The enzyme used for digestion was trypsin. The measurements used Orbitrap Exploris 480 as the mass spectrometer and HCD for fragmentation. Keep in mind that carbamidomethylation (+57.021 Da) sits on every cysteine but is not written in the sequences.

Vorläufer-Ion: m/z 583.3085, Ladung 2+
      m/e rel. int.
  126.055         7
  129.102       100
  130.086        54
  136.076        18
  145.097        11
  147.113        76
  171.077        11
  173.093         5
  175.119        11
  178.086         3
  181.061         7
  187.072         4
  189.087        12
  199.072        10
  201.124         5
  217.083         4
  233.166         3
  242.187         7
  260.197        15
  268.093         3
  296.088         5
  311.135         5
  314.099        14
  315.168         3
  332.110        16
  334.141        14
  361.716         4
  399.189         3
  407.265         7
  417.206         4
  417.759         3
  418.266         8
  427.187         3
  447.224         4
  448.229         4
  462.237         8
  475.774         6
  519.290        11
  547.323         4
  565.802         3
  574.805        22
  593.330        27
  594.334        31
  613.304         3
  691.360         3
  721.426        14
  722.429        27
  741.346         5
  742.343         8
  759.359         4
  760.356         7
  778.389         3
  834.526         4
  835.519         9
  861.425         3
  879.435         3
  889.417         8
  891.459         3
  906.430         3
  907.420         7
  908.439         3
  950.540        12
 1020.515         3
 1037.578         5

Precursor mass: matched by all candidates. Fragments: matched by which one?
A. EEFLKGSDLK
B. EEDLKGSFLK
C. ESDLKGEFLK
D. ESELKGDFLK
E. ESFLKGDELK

Answer: C
Matched b and y ions stand at 3 for A, 5 for B, 10 for C, 6 for D and 4 for E.

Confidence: 99%
Ion assignments: y1 = 147.113, y2 = 260.197, y3 = 407.265, y5 = 593.330, y6 = 721.426, y7(2+) = 417.759, b2 = 217.083, b3 = 332.110, b7 = 759.359, b8 = 906.430, y1-H2O = 129.102, y1-NH3 = 130.086, y2-H2O = 242.187, b2-H2O = 199.072, b3-H2O = 314.099, b4-H2O = 427.187, b7-H2O = 741.346, a2 = 189.087, internal-GE = 187.072, internal-KGE = 315.168, internal-GEF = 334.141, internal-GEFL = 447.224, internal-KGEF = 462.237